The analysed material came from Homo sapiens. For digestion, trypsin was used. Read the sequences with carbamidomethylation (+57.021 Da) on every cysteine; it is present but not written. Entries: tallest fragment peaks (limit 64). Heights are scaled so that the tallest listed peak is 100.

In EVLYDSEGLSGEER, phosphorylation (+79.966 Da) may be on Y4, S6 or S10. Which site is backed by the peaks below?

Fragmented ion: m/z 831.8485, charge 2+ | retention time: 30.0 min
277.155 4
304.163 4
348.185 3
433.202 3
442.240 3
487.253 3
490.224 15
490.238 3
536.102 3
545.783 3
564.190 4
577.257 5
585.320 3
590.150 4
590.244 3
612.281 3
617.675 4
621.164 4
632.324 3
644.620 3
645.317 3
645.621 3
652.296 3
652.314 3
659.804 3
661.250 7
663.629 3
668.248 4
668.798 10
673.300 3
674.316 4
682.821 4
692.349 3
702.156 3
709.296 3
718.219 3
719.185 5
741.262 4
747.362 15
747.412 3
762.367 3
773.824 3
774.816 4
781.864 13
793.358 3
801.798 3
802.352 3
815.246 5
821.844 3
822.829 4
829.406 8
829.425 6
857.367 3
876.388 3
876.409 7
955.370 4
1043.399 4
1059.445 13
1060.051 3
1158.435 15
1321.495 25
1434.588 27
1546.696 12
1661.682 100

The modification sits at S6, so the peptide is EVLYDS[Phospho]EGLSGEER. What is seen for y9 at 1043.399 and y10 at 1158.435 fits S6 and does not fit Y4. It is S6, and not S10, that fits y5 at 577.257, y7 at 747.362 and y8 at 876.409.

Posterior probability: 0.99
Explained peaks: 304.16 y2, 433.20 y3, 490.22 y4, 577.26 y5, 747.36 y7, 876.41 y8, 1043.40 y9, 1158.44 y10, 1321.50 y11, 661.25 y11^2, 1434.59 y12, 668.80 y12-H3PO4^2, 487.25 b4-H2O, 822.83 parent-H2O^2